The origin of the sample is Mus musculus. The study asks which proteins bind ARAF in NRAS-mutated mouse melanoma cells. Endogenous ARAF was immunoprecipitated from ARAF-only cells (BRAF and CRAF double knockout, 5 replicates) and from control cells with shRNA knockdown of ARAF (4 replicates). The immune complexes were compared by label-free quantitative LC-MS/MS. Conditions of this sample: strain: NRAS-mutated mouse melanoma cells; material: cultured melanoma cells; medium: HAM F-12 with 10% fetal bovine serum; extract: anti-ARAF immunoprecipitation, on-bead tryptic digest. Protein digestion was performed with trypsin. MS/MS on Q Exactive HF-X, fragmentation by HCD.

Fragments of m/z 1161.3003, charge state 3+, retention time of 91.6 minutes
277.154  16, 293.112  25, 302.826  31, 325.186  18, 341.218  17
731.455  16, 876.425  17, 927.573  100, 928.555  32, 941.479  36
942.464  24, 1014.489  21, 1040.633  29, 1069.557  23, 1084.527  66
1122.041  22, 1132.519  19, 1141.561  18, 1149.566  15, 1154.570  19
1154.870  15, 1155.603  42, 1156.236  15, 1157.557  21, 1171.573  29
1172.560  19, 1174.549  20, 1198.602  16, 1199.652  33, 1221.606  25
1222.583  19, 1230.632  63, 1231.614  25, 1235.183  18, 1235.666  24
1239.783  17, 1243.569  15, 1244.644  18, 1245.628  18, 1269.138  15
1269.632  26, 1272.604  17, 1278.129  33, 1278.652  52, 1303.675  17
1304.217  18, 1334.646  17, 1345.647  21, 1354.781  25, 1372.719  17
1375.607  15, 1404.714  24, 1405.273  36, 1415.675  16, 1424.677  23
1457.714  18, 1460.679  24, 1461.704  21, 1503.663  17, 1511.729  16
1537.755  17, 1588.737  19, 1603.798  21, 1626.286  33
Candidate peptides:
1) LYIGNLSDHAGPADLESVFKDAKIPVAGPFLVK, 90%
Explained intensity: 39%
Bond coverage: 14 of 32
From protein: Insulin-like growth factor 2 mRNA-binding protein 3 (Igf2bp3, Q9CPN8)
Precursor neutral mass: 3480.879 Da
Residues whose order the peaks leave open: L1-Y2, I3-L6, S7-D8, P12-D14, E16-K20, P25-V26, A27-K33
Peak labels:
m/z 277.154: b2
m/z 325.186: int. PVAG
m/z 731.455: y7
m/z 876.425: b8
m/z 927.573: y9
m/z 1040.633: y10
m/z 1084.527: b10
m/z 1122.041: b21 2+
m/z 1141.561: b11
m/z 1155.603: prec-NH3 3+
m/z 1157.557: b22 2+
m/z 1199.652: y23 2+
m/z 1221.606: b23 2+
m/z 1235.183: y24 2+
m/z 1239.783: y12
m/z 1269.138: b24-H2O 2+
m/z 1269.632: b24-NH3 2+
m/z 1278.129: b24 2+
m/z 1354.781: y13
m/z 1404.714: y27 2+
m/z 1424.677: b14
m/z 1537.755: b15